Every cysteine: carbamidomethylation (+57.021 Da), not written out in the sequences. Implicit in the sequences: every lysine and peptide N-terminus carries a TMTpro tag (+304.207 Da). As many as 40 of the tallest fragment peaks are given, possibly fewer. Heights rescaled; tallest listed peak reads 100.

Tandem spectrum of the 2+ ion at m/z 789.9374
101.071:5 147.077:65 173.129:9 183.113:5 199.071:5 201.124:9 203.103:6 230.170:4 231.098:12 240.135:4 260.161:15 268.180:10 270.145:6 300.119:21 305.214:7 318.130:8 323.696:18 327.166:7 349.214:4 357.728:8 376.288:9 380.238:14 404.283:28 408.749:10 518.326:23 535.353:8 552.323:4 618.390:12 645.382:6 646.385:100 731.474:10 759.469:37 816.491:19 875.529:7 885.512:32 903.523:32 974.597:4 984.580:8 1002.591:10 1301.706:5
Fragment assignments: imm. Q = 101.071, y1 = 147.077, int(VT-CO) = 173.129, int(VT-H2O) = 183.113, int(VT) = 201.124, int(TE-CO) = 203.103, int(TE) = 231.098, y2 = 260.161, int(TES-H2O) = 300.119, tag ion = 305.214, int(TES) = 318.130, a1 = 376.288, b1 = 404.283, b2 = 518.326, a3 = 618.390, b3 = 646.385, a4 = 731.474, b4 = 759.469, b5 = 816.491, a6 = 875.529, b6-H2O = 885.512, b6 = 903.523, a7 = 974.597, b7-H2O = 984.580, b7 = 1002.591, b10-H2O = 1301.706
Top hit: VNQIGSVTESLQ
Confidence: 0.50
Close rivals: VNQIGSVTESIQ (0.50)
The I/L forms fit the peaks equally well.
Observed mass: 1577.860 Da

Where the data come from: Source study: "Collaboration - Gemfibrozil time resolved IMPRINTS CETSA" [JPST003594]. This sample is of Homo sapiens origin. PC3 cells treated with gemfibrozil or DMSO, heat-challenged at several temperatures, soluble proteins digested, TMT16 labelled and pooled per temperature, fractionated offline, analysed on a Q Exactive. Sample conditions: strain: PC3; fraction: 7. The digest was prepared with trypsin. Instrument: Q Exactive (fragmentation by HCD).